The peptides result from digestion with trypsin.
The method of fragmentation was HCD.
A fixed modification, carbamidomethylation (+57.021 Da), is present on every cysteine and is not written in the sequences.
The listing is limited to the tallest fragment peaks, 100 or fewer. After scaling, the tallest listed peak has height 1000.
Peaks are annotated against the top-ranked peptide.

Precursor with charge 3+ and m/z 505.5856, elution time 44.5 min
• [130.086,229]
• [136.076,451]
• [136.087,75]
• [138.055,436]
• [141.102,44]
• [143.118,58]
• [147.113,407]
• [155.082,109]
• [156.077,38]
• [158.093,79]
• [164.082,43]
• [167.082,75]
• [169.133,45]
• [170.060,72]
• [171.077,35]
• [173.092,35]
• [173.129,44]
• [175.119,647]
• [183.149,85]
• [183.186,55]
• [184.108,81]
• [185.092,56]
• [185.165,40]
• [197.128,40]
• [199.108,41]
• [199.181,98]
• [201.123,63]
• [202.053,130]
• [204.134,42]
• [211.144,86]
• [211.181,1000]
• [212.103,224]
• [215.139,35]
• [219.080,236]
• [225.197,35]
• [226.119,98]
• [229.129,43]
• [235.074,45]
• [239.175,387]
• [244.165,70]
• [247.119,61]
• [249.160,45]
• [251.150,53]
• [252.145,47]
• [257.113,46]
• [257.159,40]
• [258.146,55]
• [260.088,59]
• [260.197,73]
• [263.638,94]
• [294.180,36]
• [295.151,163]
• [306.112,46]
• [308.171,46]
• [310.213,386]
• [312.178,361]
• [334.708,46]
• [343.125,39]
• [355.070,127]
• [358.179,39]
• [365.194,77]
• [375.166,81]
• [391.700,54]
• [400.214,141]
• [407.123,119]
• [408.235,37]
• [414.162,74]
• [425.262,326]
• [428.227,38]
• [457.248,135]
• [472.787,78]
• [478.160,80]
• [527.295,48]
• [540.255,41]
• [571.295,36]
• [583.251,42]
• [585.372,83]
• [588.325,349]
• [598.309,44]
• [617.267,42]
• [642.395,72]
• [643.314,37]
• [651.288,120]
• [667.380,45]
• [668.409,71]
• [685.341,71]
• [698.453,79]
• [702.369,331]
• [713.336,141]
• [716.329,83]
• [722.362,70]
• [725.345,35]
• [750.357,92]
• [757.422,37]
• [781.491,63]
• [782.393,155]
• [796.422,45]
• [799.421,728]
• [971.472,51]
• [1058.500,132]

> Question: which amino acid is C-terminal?
R, arginine.

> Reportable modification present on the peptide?
Yes, this peptide carries acetylation on the N-terminus.

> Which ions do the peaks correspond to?
175.119 -> y1 +R, 312.178 -> y2 +H, 425.262 -> y3 +L, 588.325 -> y4 +Y, 702.369 -> y5 +N, 799.421 -> y6 +P, 400.214 -> y6^2, 971.472 -> y8 +GD, 1058.500 -> y9 +S, 457.248 -> b4, 716.329 -> b7 +SGD, 158.093 -> y1-NH3, 295.151 -> y2-NH3, 408.235 -> y3-NH3, 571.295 -> y4-NH3, 685.341 -> y5-NH3, 782.393 -> y6-NH3, 391.700 -> y6-NH3^2, 260.088 -> SGD internal, 375.166 -> PNY internal, 136.076 -> Y immonium

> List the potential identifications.
1) [Acetyl]-VLAMSGDPNYLHR - almost certain

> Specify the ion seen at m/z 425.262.
The peak at m/z 425.262 is assigned to y3, which represents the last 3 residues (LHR), charge 1+.

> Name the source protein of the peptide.
Serine/threonine-protein phosphatase 2A 65 kDa regulatory subunit A alpha isoform (PPP2R1A, P30153), residues 486 to 498.

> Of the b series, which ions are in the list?
b4 and b7.

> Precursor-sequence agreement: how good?
The calculated value is m/z 505.5855, and the resulting error is +0.1 ppm.